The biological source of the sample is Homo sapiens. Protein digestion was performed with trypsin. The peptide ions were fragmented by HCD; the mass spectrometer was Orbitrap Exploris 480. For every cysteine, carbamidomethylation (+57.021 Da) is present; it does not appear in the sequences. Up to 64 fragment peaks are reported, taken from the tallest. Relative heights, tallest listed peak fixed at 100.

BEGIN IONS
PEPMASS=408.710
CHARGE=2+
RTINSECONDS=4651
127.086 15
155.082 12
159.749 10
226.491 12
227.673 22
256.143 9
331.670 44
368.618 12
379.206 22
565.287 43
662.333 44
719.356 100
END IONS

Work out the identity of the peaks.
379.21 [y3 +GFR], 565.29 [y4 +W], 662.33 [y5 +P], 331.67 [y5^2], 719.36 [y6 +G], 155.08 [b2 +PG], 127.09 [a2]

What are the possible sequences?
PGPWGFR (confidence 0.99)

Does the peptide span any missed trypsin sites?
Zero missed sites.

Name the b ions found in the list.
b2.